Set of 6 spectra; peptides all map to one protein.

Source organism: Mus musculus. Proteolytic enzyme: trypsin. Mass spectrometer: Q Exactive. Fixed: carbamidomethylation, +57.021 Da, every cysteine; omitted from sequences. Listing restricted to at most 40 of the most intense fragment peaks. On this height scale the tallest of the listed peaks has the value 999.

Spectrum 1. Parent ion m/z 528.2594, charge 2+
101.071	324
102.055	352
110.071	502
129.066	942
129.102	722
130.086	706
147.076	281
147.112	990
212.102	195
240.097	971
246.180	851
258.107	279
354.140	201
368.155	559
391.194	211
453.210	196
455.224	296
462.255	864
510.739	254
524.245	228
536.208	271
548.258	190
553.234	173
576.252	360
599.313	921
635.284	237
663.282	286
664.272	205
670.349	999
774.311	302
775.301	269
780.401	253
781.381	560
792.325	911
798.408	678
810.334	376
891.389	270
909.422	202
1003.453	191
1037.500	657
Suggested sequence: EQQAHSEVK [almost certain]
Fragment assignments: 670.349 -> y6, 147.112 -> y1, 240.097 -> b2-H2O, 599.313 -> y5, 792.325 -> b7-H2O, 462.255 -> y4, 246.180 -> y2, 129.102 -> y1-H2O, 130.086 -> y1-NH3, 798.408 -> y7, 781.381 -> y7-NH3, 368.155 -> b3-H2O, 110.071 -> immonium H, 810.334 -> b7, 576.252 -> b5-H2O, 102.055 -> a1, 101.071 -> immonium Q, 455.224 -> y8-NH3++, 663.282 -> b6-H2O, 258.107 -> b2, 891.389 -> b8-H2O, 780.401 -> y7-H2O, 391.194 -> y7-NH3++, 664.272 -> b6-NH3, 354.140 -> internal HSE, 453.210 -> internal HSEV

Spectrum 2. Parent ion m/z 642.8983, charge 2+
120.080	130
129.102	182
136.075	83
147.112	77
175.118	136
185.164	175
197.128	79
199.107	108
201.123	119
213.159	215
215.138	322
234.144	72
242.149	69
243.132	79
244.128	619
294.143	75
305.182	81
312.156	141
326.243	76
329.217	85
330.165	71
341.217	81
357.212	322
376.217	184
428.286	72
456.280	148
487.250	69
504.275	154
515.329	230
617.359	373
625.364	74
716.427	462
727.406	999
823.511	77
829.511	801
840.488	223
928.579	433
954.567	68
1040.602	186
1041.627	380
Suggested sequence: SGVLVLVIQAASK [almost certain]
Fragment assignments: 829.511 -> y8, 244.128 -> b3, 716.427 -> y7, 928.579 -> y9, 617.359 -> y6, 357.212 -> b4, 213.159 -> internal VL, 376.217 -> y4, 129.102 -> y1-H2O, 185.164 -> internal VL-CO, 504.275 -> y5, 456.280 -> b5, 329.217 -> a4, 341.217 -> internal VIQ, 305.182 -> y3, 147.112 -> y1, 326.243 -> internal LVL, 234.144 -> y2, 428.286 -> a5, 487.250 -> y5-NH3, 242.149 -> internal IQ

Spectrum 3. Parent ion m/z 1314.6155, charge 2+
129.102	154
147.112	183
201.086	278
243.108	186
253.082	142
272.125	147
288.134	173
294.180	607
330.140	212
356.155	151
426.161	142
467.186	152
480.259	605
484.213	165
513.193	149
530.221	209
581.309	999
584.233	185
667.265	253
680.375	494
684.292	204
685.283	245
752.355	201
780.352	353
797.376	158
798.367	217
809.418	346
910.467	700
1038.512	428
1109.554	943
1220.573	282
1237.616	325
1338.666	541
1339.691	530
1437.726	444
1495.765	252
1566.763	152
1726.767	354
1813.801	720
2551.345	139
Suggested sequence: AEAGNSATLSCEVTQAQTEVTWFK [almost certain]
Fragment assignments: 581.309 -> y4, 1109.554 -> y9, 910.467 -> y7, 294.180 -> y2, 480.259 -> y3, 1338.666 -> y11, 680.375 -> y5, 1437.726 -> y12, 1038.512 -> y8, 809.418 -> y6, 1237.616 -> y10, 201.086 -> b2, 685.283 -> b8-NH3, 798.367 -> b9-NH3, 330.140 -> internal AGNS, 530.221 -> b6, 684.292 -> b8-H2O, 243.108 -> internal AGN, 584.233 -> b7-NH3, 147.112 -> y1, 288.134 -> internal TW, 797.376 -> b9-H2O, 129.102 -> y1-H2O, 1566.763 -> y13, 513.193 -> b6-NH3, 272.125 -> b3, 426.161 -> b5-NH3

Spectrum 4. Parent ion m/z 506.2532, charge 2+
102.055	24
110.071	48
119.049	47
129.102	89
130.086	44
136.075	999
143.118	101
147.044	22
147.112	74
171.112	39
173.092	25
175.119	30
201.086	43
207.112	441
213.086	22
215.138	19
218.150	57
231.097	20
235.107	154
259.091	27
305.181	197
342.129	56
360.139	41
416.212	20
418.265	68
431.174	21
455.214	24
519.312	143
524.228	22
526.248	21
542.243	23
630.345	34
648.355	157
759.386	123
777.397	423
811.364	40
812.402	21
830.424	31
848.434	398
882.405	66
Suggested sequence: YAEETLSAK [almost certain]
Fragment assignments: 136.075 -> immonium Y, 207.112 -> a2, 777.397 -> y7, 848.434 -> y8, 305.181 -> y3, 648.355 -> y6, 235.107 -> b2, 519.312 -> y5, 759.386 -> y7-H2O, 129.102 -> y1-H2O, 147.112 -> y1, 418.265 -> y4, 218.150 -> y2, 342.129 -> internal EET-H2O, 130.086 -> y1-NH3, 201.086 -> internal AE, 360.139 -> internal EET, 630.345 -> y6-H2O, 830.424 -> y8-H2O, 259.091 -> internal EE, 173.092 -> internal AE-CO, 102.055 -> immonium E, 213.086 -> internal ET-H2O, 431.174 -> internal AEET, 231.097 -> internal ET, 215.138 -> internal TL

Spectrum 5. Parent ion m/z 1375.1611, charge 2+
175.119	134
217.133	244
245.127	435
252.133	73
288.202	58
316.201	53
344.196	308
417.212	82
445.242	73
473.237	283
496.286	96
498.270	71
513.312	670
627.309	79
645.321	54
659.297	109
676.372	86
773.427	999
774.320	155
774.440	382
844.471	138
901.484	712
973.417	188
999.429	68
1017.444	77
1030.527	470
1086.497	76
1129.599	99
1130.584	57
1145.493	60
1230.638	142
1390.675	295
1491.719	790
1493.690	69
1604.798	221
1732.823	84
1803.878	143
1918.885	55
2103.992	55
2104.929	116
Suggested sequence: ATPFVEGEDAQITCTVEGAPYPQIR [almost certain]
Fragment assignments: 773.427 -> y6, 1491.719 -> y13, 901.484 -> y8, 513.312 -> y4, 1030.527 -> y9, 245.127 -> internal PF, 344.196 -> internal PFV, 1390.675 -> y12, 473.237 -> internal PFVE, 217.133 -> internal PF-CO, 1604.798 -> y14, 1803.878 -> y16, 1230.638 -> y11, 844.471 -> y7, 175.119 -> y1, 659.297 -> internal PFVEGE, 1129.599 -> y10, 496.286 -> y4-NH3, 676.372 -> y5, 417.212 -> b4, 627.309 -> b6-H2O, 1017.444 -> b10, 252.133 -> b3-H2O, 445.242 -> internal TPFV, 498.270 -> b5-H2O, 999.429 -> b10-H2O, 1145.493 -> b11, 288.202 -> y2, 645.321 -> b6

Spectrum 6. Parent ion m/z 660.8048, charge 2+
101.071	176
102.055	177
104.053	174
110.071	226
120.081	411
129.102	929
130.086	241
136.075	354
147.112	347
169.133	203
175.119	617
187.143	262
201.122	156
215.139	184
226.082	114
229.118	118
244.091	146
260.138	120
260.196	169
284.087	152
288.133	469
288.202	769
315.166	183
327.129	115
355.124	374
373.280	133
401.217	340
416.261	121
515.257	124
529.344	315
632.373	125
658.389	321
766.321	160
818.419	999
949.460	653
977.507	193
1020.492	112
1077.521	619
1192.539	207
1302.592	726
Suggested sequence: QDGAMCELQIR [almost certain]
Fragment assignments: 818.419 -> y6, 288.202 -> y2, 949.460 -> y7, 1077.521 -> y9, 175.119 -> y1, 355.124 -> b4-NH3, 658.389 -> y5, 529.344 -> y4, 1192.539 -> y10, 102.055 -> immonium E, 101.071 -> a1, 104.053 -> immonium M, 284.087 -> b3-NH3, 244.091 -> b2, 416.261 -> y3, 226.082 -> b2-H2O, 1020.492 -> y8

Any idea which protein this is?
Obscurin (Obscn, A2AAJ9).